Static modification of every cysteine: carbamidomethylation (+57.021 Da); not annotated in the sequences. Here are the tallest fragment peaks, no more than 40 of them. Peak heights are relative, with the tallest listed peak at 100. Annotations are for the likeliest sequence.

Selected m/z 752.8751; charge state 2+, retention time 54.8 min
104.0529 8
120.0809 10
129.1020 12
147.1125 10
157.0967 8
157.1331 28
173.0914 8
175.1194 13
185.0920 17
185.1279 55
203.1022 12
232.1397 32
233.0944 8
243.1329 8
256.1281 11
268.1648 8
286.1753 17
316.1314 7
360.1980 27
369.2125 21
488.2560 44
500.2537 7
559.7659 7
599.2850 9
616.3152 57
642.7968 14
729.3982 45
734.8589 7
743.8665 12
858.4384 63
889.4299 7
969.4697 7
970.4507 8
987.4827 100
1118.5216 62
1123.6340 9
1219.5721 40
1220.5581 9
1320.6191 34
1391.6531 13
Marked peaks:
- 175.1194: y1 +R
- 232.1397: y2 +G
- 360.1980: y3 +Q
- 488.2560: y4 +Q
- 616.3152: y5 +Q
- 729.3982: y6 +L
- 858.4384: y7 +E
- 987.4827: y8 +E
- 1118.5216: y9 +M
- 559.7659: y9++
- 1219.5721: y10 +T
- 1320.6191: y11 +T
- 1391.6531: y12 +A
- 185.1279: b2 +IA
- 286.1753: b3 +T
- 889.4299: b8
- 599.2850: y5-NH3
- 969.4697: y8-H2O
- 970.4507: y8-NH3
- 268.1648: b3-H2O
- 369.2125: b4-H2O
- 500.2537: b5-H2O
- 157.1331: a2
- 743.8665: precursor-H2O++
- 173.0914: internal AT
- 185.0920: internal TT-H2O
- 203.1022: internal TT
- 233.0944: internal TM
- 243.1329: internal EL
- 104.0529: immonium M
Proposed peptide: IATTMEELQQQGR
Confidence: secure
Modifications: none
Molecular formula: C61H105N19O23S
Error: +0.3 ppm
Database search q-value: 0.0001
Organism: Marchantia polymorpha
Order not fixed by the main ion series: none

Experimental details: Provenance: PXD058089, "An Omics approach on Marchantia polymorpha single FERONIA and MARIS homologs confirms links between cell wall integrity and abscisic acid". The specimen is from Marchantia polymorpha. Recorded for this sample: run type: fraction series; material: thallus with rhizoids; pooled conditions: Tak-1, Tak-2, Mpfer-1, Mpmri-1; extract: strong cation exchange fractionation; fraction: SCX fraction 6. Protease for the digest: trypsin. Precursors were fragmented using HCD; instrument: Q Exactive Plus.